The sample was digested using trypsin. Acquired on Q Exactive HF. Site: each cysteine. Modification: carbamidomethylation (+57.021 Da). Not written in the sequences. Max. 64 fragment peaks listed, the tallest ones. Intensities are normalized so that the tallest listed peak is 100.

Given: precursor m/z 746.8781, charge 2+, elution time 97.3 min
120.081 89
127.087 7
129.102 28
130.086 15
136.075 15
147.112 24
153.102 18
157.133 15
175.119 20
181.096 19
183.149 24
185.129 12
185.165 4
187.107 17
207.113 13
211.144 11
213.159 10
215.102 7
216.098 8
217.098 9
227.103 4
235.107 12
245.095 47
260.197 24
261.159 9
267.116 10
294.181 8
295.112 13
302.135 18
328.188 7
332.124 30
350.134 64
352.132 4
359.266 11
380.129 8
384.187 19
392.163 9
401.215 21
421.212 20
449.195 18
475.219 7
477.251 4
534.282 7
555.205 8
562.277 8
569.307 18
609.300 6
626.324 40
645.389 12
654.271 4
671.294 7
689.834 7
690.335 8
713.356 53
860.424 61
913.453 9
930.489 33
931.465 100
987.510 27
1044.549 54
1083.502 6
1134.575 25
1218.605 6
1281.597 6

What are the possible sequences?
- FSDVLAFSGPAPER [99%]

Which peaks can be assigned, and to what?
y1+ (175.119), y3+ (401.215), y5+ (569.307), y6+ (626.324), y7+ (713.356), y8+ (860.424), y9+ (931.465), y10+ (1044.549), b2+ (235.107), b3+ (350.134), b4+ (449.195), b5+ (562.277), y3-NH3+ (384.187), y6-NH3+ (609.300), y9-H2O+ (913.453), b2-H2O+ (217.098), b3-H2O+ (332.124), a2+ (207.113), internal LA-CO (157.133), internal LA (185.129), internal VL-CO (185.165), internal DV-CO (187.107), internal VL (213.159), internal DV (215.102), internal PE (227.103), internal SDV (302.135), internal DVL (328.188), F immonium (120.081)

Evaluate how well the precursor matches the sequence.
The calculated m/z is 746.8752, so the error is +3.9 ppm.

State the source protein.
Early light-induced protein (ELIP, I1NGK2), residues 83 to 96 (other genes whose proteins hold it: 3).

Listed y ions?
y1, y3, y5, y6, y7, y8, y9 and y10.

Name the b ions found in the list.
b2, b3, b4 and b5.